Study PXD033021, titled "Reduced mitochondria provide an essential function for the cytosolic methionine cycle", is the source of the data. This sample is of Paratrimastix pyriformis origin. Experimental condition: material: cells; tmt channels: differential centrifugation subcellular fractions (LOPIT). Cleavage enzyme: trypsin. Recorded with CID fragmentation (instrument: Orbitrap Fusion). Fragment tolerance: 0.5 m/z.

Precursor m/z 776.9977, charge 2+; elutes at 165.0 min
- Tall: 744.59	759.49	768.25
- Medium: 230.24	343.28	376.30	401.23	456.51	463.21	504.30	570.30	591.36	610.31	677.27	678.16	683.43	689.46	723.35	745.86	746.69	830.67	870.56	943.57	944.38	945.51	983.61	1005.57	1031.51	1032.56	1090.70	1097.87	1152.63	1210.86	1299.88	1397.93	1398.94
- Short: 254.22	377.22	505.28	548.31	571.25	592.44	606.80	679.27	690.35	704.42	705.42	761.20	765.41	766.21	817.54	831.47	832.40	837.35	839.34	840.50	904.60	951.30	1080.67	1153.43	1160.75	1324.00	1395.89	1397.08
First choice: (tmt)-LLNLFLFSK(tmt)
Reliability: very high, 99%
PTMs: a TMT 6/10/11-plex tag on the N-terminus and a TMT 6/10/11-plex tag on K9
Mass error: +0.9 ppm
Bonds covered: 8 of 8
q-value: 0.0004
Species: Paratrimastix pyriformis
Measured neutral mass: 1551.981 Da
Peak annotations: precursor-H2O(2+) at 768.25 | y1 at 376.30 | y5 at 870.56 | b4 at 683.43 | y4 at 723.35 | y7 at 1097.87 | y8 at 1210.86 | b6 at 943.57 | y3 at 610.31 | b3 at 570.30 | b5 at 830.67 | y2 at 463.21 | b1 at 343.28 | b7 at 1090.70 | b2 at 456.51 | y6 at 983.61 | b6 iso1 at 944.38 | b8-NH3 at 1160.75 | b5 iso1 at 831.47 | b3 iso1 at 571.25 | y7-NH3 at 1080.67 | y1 iso1 at 377.22